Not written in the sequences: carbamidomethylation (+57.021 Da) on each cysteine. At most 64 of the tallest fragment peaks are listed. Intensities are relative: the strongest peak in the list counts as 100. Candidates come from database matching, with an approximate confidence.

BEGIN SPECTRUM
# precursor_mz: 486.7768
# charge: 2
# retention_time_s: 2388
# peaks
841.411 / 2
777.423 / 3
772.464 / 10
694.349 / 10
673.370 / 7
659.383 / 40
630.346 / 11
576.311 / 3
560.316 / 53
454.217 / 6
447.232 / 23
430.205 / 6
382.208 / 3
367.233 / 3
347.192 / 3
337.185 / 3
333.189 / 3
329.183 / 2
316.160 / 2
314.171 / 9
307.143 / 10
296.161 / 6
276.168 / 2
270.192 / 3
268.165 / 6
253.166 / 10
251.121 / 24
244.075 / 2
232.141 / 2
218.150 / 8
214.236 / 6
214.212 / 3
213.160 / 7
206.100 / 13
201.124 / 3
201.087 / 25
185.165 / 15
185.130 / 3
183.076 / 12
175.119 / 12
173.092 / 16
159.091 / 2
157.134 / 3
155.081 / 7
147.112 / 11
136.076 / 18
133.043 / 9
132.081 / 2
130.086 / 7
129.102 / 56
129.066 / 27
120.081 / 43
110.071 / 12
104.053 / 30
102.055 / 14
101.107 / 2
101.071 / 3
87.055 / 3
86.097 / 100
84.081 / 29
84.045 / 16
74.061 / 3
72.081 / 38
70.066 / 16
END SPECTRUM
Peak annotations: y1 at 175.119 | y2 at 232.141 | y3 at 333.189 | y4 at 447.232 | y5 at 560.316 | y6 at 659.383 | y7 at 772.464 | b2 at 201.087 | b3 at 314.171 | y3-NH3 at 316.160 | y4-NH3 at 430.205 | b2-H2O at 183.076 | b3-H2O at 296.161 | a1 at 102.055 | a2 at 173.092 | int. AI-CO at 157.134 | int. AI at 185.130 | int. IV-CO at 185.165 | int. IV at 213.160 | int. INT at 329.183 | immonium V at 72.081 | immonium T at 74.061 | immonium E-H2O at 84.045 | immonium L/I at 86.097 | immonium N at 87.055
Call: EAIVINTGR (0.99)
Modifications: none
Elemental formula: C41H73N13O14
Theoretical neutral mass: 971.5400 Da
Precursor mass error: -1.0 ppm
Matched intensity: 51%
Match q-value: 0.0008
From protein: Glyoxylate reductase/hydroxypyruvate reductase (DPMN_168429, A0A9D4IZM8)
Location: 234-242
Measured neutral mass: 971.539 Da

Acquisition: Species: Dreissena polymorpha. The digest was prepared with trypsin. MS/MS acquired on Q Exactive HF.